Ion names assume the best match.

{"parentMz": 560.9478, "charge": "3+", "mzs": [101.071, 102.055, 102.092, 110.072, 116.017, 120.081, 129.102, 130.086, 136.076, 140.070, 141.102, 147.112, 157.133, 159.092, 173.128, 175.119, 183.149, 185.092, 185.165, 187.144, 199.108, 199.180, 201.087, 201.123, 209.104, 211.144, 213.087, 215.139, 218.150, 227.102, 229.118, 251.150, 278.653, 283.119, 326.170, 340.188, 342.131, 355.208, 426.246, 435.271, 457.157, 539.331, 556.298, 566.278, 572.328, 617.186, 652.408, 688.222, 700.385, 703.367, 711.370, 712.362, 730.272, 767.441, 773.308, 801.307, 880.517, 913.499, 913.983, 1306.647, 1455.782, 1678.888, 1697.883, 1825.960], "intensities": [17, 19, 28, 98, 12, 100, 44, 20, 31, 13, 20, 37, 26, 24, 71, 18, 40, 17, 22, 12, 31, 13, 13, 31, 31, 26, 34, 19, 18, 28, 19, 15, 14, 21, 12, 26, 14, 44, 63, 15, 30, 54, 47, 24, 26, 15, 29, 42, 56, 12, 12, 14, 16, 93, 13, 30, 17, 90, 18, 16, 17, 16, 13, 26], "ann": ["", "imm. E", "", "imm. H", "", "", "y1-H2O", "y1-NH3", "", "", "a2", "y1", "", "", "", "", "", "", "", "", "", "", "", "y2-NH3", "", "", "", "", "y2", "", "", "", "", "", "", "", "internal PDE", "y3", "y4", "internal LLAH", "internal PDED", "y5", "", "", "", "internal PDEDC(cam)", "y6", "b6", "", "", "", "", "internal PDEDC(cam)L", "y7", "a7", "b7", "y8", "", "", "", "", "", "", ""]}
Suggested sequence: APDEDC(cam)LLDLLAHAK 99%
Modified residues: carbamidomethylation on C6
Chemical formula: C72H117N19O25S
Error: +1.6 ppm
Explained intensity: 41%
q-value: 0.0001
Species: Danio rerio
Neutral mass: 1679.822 Da

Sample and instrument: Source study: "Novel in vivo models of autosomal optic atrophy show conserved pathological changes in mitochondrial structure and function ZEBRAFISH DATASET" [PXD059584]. The analysed material came from Danio rerio. The study tests how loss of Opa1, the gene behind autosomal optic atrophy, affects mitochondrial proteins in vivo, using zebrafish opa1 crispant larvae. Heads of opa1 crispant and buffer-injected control larvae at about 123 hours post fertilisation were compared by label-free proteomics. Recorded for this sample: material: larval heads. The digest was prepared with trypsin. MS used: Q Exactive. The software merged each recognised isotope cluster into one peak at charge 1.